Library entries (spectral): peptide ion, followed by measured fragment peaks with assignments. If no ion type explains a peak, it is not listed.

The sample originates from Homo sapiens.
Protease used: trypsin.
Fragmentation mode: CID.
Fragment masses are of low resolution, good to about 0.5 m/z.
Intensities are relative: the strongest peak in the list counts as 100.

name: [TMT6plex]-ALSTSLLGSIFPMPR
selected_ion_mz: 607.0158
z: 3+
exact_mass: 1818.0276
272.16 13% "y2";
458.58 21% "b7++";
482.18 10% "y4-H2O";
486.92 7% "b8++";
500.24 53% "y4";
501.13 22% "y4 isotope";
530.31 9% "b9++";
578.11 100% "b10-H2O++";
586.96 26% "b10++";
647.23 69% "y5";
660.68 27% "b11++";
709.10 11% "b12++";
774.83 9% "b13++";
802.44 15% "b6";
803.41 9% "b6 isotope";
847.30 7% "y7";
887.34 7% "y8-NH3";
904.39 12% "y8"
//
Probability correct: 99%

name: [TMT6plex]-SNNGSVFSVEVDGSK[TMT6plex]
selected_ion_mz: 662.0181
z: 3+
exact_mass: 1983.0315
376.24 98% "y1";
377.12 17% "y1 isotope";
463.18 52% "y2";
468.40 14% "b7++";
502.65 36% "b8-H2O++";
511.78 14% "b8++";
520.29 94% "y3";
521.47 10% "y3 isotope";
552.38 100% "b9-H2O++";
561.17 21% "b9++";
599.18 10% "y9++";
625.89 86% "b10++";
635.29 86% "y4";
636.49 14% "y4 isotope";
675.40 63% "b11++";
716.28 15% "y5-H2O";
734.31 31% "y5";
761.43 36% "b13++";
788.30 34% "b6";
795.80 12% "b14-H2O++";
804.98 93% "b14++";
845.35 12% "y6-H2O";
863.32 17% "y6";
935.36 30% "b7";
1121.48 26% "b9";
1122.51 10% "b9 isotope"
//
Probability correct: 99%

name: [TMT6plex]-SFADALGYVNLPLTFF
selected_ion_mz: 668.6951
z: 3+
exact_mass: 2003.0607
313.10 44% "y2";
414.19 17% "y3";
527.66 43% "b8++";
577.65 100% "b9++";
624.25 37% "y5";
691.11 82% "b11++";
721.08 16% "b5";
796.30 17% "b13++";
834.29 21% "b6 or y7-NH3";
846.90 67% "b14++";
851.29 24% "y7";
852.30 14% "y7 isotope";
891.42 28% "b7";
892.33 14% "b7 isotope";
920.15 15% "b15++";
1380.70 14% "b11"
//
Probability correct: 99%